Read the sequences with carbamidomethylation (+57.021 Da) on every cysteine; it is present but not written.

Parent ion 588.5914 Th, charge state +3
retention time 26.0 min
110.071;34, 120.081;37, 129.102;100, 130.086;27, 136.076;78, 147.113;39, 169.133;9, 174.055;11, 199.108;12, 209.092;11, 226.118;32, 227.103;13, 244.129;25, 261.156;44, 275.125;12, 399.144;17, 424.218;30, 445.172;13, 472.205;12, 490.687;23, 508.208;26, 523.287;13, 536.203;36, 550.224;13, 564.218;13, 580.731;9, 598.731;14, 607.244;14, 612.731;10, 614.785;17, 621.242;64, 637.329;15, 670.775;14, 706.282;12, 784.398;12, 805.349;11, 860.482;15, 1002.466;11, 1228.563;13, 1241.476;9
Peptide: M[+15.9949]NHHPEW[+31.9898]FNVYNK - 0.90
Formula: C79H106N22O23S; Theoretical neutral mass: 1762.7522 Da; Bonds covered: 9 of 12; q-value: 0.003
Annotation: y1 (147.11), y2 (261.16), y3 (424.22), y4 (523.29), y5 (637.33), y6 (784.40), y7 (1002.47), y9 (1228.56), y9^2 (614.79), b3 (399.14), b4 (536.20), b7^2 (490.69), b8^2 (564.22), b9 (1241.48), b9^2 (621.24), b10^2 (670.78), y1-H2O (129.10), y1-NH3 (130.09), y2-NH3 (244.13), b4-CH4SO (472.21), b9-NH3^2 (612.73), a4 (508.21), int(PE-CO) (199.11), int(PE-H2O) (209.09), int(PE) (227.10), int(HH) (275.13), int(PEW[+31.9898]) (445.17), int(PEW[+31.9898]FN) (706.28), int(PEW[+31.9898]FNV) (805.35), Imm-H (110.07), Imm-F (120.08), Imm-Y (136.08)

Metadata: The sample was sourced from Homo sapiens. Conditions of this sample: material: right atrium biopsy; clinical group: mitral valve regurgitation; fraction: 2. Digestion was done with trypsin. Spectra from Q Exactive, fragmentation method HCD.